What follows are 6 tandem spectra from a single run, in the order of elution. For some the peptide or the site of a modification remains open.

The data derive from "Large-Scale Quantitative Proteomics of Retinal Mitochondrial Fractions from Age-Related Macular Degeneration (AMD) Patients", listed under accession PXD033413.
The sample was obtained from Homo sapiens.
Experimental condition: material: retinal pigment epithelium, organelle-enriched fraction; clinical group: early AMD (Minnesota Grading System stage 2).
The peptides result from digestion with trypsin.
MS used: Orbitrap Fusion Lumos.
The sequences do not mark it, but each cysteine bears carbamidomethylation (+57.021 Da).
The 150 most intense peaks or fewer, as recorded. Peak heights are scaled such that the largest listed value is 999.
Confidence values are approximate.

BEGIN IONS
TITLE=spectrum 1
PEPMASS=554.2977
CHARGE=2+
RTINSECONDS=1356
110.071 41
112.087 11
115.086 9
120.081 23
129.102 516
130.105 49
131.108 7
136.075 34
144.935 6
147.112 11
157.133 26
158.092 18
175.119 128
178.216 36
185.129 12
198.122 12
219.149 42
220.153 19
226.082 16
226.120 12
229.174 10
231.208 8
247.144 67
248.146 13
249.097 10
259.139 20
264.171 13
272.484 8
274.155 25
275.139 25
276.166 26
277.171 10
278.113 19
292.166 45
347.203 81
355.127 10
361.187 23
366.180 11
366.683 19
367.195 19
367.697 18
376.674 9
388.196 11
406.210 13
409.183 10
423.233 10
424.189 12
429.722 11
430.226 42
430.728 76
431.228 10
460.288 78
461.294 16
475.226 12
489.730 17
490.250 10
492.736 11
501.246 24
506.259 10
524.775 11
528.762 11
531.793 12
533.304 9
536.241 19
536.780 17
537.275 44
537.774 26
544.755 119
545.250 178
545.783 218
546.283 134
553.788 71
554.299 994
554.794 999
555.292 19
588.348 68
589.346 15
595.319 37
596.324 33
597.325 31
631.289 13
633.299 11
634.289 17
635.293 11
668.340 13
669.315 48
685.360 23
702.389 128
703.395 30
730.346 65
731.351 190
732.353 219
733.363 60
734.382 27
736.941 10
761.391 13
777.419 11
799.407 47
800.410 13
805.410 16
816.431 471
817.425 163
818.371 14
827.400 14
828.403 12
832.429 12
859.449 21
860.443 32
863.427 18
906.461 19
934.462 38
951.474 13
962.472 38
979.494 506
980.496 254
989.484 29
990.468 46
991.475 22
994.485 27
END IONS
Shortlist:
1. KYNNQLATR (confidence 0.99)
Explained peaks: 554.30 prec 2+, 979.49 y8, 816.43 y7, 980.50 y8 isotope, 545.78 prec-NH3 2+, 546.28 prec-NH3 2+ isotope, 175.12 y1, 702.39 y6, 347.20 y3, 460.29 y4, 588.35 y5, 799.41 y7-NH3, 292.17 b2, 962.47 y8-NH3, 136.08 imm. Y, 703.40 y6 isotope, 157.13 int. LA-CO, 276.17 y2, 275.14 b2-NH3, 274.16 b2-H2O, 685.36 y6-NH3, 259.14 y2-NH3, 278.11 int. YN, 158.09 y1-NH3, 461.29 y4 isotope, 589.35 y5 isotope, 800.41 y7-NH3 isotope, 264.17 a2, 761.39 b6, 631.29 b5-NH3, 406.21 b3, 832.43 b7, 185.13 int. LA, 112.09 imm. R-NH3, 388.20 b3-H2O, 490.25 y8 2+, 277.17 y2 isotope

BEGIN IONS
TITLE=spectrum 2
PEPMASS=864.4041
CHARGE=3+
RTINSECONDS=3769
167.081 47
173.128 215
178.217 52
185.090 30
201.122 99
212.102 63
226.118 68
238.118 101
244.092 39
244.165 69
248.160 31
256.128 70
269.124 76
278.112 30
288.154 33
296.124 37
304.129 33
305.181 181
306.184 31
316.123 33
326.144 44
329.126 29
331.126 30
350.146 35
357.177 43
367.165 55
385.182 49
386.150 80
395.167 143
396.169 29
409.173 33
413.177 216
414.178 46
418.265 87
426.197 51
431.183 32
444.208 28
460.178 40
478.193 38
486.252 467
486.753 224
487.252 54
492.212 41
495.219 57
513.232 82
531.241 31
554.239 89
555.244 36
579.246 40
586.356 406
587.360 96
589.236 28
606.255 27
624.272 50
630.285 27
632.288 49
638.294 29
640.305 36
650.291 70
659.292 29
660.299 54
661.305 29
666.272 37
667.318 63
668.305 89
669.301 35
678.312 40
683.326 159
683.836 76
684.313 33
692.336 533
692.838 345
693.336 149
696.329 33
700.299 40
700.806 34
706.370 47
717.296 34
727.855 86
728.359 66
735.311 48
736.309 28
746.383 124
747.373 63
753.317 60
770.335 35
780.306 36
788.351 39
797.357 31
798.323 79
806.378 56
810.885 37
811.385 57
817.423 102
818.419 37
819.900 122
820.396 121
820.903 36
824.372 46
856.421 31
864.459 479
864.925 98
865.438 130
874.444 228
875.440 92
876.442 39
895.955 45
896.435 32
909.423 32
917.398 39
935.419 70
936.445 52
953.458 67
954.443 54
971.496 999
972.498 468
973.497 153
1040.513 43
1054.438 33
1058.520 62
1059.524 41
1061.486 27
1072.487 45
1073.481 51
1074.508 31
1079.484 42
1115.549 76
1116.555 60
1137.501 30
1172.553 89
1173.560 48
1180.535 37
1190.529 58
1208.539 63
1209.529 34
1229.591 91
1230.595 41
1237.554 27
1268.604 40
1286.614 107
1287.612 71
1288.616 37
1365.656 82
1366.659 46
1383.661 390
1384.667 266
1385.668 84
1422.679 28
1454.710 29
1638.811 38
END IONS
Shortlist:
1. SISSSSFGAEPSAPGGGGSPGACPALGTK (confidence 0.99)
Explained peaks: 971.50 y10, 692.34 y16 2+, 972.50 y10 isotope, 486.25 y10 2+, 586.36 y6, 1383.66 y16, 692.84 y16 2+ isotope, 1384.67 y16 isotope, 874.44 y9, 486.75 y10 2+ isotope, 413.18 int. PGGGGS, 173.13 a2, 305.18 y3, 683.33 y16-H2O 2+, 973.50 y10 2nd isotope, 693.34 y16 2+ 2nd isotope, 746.38 y7, 819.90 y19 2+, 820.40 y19 2+ isotope, 1286.61 y15, 817.42 y8, 238.12 int. PSA-H2O, 201.12 b2, 587.36 y6 isotope, 875.44 y9 isotope, 1229.59 y14, 554.24 int. PGACPA, 418.27 y4, 727.86 y17 2+, 1385.67 y16 2nd isotope, 1365.66 y16-H2O, 386.15 int. PGAC, 1115.55 y12, 269.12 int. PGGG, 1287.61 y15 isotope, 256.13 int. PSA, 226.12 int. APG, 728.36 y17 2+ isotope, 212.10 int. PGG, 1208.54 b13, 1058.52 y11, 1116.56 y12 isotope, 1190.53 b13-H2O, 811.39 y19-NH3 2+, 487.25 y10 2+ 2nd isotope, 167.08 int. PS-H2O, 414.18 int. PGGGGS isotope, 1366.66 y16-H2O isotope, 824.37 b9, 326.14 int. PGGGG, 357.18 b4-H2O, 1040.51 y11-H2O, 1059.52 y11 isotope, 1230.60 y14 isotope, 678.31 b7-H2O, 1268.60 y15-H2O, 876.44 y9 2nd isotope, 818.42 y8 isotope, 1288.62 y15 2nd isotope, 810.89 y19-H2O 2+, 820.90 y19 2+ 2nd isotope, 555.24 int. PGACPA isotope, 409.17 int. SSSF, 288.15 b3, 248.16 y2, 306.18 y3 isotope, 531.24 b6-H2O, 185.09 int. PS, 1137.50 b12, 1454.71 y17, 329.13 int. ACP, 444.21 b5-H2O

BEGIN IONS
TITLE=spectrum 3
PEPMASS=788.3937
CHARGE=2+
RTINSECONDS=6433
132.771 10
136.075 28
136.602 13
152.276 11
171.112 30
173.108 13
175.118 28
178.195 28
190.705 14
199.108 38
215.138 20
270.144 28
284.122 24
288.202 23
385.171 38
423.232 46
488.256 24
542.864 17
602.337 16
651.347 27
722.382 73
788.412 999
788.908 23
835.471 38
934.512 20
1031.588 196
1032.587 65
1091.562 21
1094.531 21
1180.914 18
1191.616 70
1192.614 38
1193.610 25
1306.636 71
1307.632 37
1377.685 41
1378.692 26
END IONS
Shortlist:
1. TPADCPVIAID[+14.0157]SFR (confidence 0.40)
2. TPADCPVIAIDSFR[+14.0157] (confidence 0.25)
Explained peaks for the first candidate: 1031.59 y9, 722.38 y6, 1306.64 y11, 1191.62 y10, 1032.59 y9 isotope, 1377.69 y12, 385.17 b4, 1192.61 y10 isotope, 835.47 y7, 199.11 b2, 1307.63 y11 isotope, 171.11 a2, 175.12 y1, 270.14 b3, 651.35 y5, 1378.69 y12 isotope, 1193.61 y10 2nd isotope, 284.12 int. PAD

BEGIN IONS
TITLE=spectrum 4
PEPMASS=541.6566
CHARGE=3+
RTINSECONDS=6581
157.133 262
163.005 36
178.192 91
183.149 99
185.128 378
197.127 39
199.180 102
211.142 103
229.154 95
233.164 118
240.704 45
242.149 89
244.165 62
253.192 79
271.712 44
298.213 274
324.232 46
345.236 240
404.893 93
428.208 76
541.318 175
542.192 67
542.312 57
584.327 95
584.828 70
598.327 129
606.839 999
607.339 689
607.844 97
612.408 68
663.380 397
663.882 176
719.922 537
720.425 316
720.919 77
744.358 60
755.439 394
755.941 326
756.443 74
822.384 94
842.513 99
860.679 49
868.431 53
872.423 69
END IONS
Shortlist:
1. IALLPLLQAETDR[+14.0157]R (confidence 0.35)
Explained peaks: 606.84 y10 2+, 607.34 y10 2+ isotope, 719.92 y12 2+, 663.38 y11 2+, 755.44 y13 2+, 185.13 b2, 755.94 y13 2+ isotope, 720.43 y12 2+ isotope, 298.21 b3, 157.13 a2, 345.24 y2, 663.88 y11 2+ isotope, 598.33 y10-NH3 2+, 211.14 int. LP, 183.15 int. LP-CO, 607.84 y10 2+ 2nd isotope, 242.15 int. LQ, 756.44 y13 2+ 2nd isotope, 872.42 y7-NH3, 744.36 y6-NH3

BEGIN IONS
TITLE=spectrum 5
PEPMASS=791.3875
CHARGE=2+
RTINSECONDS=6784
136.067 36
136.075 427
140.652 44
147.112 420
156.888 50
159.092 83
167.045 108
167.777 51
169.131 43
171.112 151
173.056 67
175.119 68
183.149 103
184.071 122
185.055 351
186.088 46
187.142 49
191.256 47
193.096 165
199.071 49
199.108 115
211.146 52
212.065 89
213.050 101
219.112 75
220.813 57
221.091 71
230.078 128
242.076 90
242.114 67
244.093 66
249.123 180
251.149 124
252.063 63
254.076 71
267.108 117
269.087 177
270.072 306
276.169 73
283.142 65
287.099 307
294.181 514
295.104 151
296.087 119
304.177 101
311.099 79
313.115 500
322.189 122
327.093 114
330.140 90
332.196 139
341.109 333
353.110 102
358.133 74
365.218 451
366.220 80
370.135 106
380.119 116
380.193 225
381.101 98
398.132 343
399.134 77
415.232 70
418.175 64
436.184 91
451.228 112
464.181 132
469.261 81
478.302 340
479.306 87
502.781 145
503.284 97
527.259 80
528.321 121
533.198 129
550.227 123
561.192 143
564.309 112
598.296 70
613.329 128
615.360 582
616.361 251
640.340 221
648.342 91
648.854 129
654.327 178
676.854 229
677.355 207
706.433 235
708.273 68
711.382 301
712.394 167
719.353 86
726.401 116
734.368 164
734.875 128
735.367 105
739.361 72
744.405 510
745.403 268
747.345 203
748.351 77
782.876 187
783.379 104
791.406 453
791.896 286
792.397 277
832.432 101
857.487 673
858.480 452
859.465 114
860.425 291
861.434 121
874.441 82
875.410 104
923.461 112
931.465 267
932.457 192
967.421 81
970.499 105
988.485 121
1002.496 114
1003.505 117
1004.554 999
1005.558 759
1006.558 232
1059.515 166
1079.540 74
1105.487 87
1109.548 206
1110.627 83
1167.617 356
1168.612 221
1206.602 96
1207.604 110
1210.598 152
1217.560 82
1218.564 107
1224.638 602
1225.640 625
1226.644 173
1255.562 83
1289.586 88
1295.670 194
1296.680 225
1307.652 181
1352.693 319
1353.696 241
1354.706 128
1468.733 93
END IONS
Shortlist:
1. NN[+0.9840]GAGYFLEHLAFK (confidence 0.99)
Explained peaks: 1004.55 y8, 1005.56 y8 isotope, 857.49 y7, 1225.64 y10 isotope, 1224.64 y10, 615.36 y5, 294.18 y2, 744.41 y6, 365.22 y3, 136.08 imm. Y, 147.11 y1, 1167.62 y9, 398.13 b5-NH3, 478.30 y4, 341.11 b4-NH3, 1352.69 y12, 287.10 b3, 270.07 b3-NH3, 745.40 y6 isotope, 616.36 y5 isotope, 1353.70 y12 isotope, 1006.56 y8 2nd isotope, 676.85 y12 2+, 1296.68 y11 isotope, 380.19 int. LEH, 1168.61 y9 isotope, 677.36 y12 2+ isotope, 1295.67 y11, 782.88 prec-NH3 2+, 269.09 b3-H2O, 1226.64 y10 2nd isotope, 193.10 int. GY-CO, 734.37 y13 2+, 502.78 y8 2+, 561.19 b6-NH3, 332.20 int. LAF, 230.08 b2, 1354.71 y12 2nd isotope, 734.88 y13 2+ isotope, 251.15 int. HL, 322.19 int. HLA, 267.11 int. EH, 726.40 y6-H2O, 451.23 int. EHLA, 1207.60 y10-NH3, 1218.56 b11 isotope, 783.38 prec-NH3 2+ isotope, 213.05 b2-NH3, 503.28 y8 2+ isotope, 648.34 y11 2+, 330.14 a4, 212.07 b2-H2O, 479.31 y4 isotope, 1217.56 b11, 967.42 b9, 366.22 y3 isotope, 527.26 int. FLEH, 399.13 b5-NH3 isotope, 219.11 int. AF, 358.13 b4, 276.17 y2-H2O, 221.09 int. GY, 173.06 int. N[+0.9840]G, 244.09 int. N[+0.9840]GA, 186.09 int. GAG

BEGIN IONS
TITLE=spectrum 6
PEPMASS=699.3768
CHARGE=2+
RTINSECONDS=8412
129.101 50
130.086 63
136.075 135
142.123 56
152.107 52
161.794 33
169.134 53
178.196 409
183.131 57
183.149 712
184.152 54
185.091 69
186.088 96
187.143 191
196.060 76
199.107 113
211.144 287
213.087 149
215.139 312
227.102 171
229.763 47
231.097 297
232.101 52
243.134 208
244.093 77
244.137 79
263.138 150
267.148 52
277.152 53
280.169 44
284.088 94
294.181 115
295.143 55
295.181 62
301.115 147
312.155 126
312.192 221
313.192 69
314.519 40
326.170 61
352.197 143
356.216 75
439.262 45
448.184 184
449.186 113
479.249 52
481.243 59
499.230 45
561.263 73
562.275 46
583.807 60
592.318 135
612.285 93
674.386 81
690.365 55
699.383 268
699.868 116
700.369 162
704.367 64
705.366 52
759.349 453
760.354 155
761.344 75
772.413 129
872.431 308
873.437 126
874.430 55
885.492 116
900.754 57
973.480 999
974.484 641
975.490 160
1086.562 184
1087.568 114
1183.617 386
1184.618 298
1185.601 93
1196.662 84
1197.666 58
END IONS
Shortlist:
1. LTPITIFMEYR[+14.0157] (confidence 0.80)
2. LTPITIFME[+14.0157]YR (confidence 0.10)
Explained peaks for the first candidate: 973.48 y7, 183.15 int. PI-CO, 974.48 y7 isotope, 759.35 y5, 1183.62 y9, 215.14 b2, 872.43 y6, 1184.62 y9 isotope, 211.14 int. PI, 699.38 prec 2+, 312.19 b3, 187.14 a2, 1086.56 y8, 975.49 y7 2nd isotope, 760.35 y5 isotope, 352.20 y2, 592.32 y9 2+, 136.08 imm. Y, 873.44 y6 isotope, 294.18 b3-H2O, 1087.57 y8 isotope, 199.11 int. TP, 612.29 y4, 481.24 y3, 690.37 prec-H2O 2+, 184.15 int. PI-CO isotope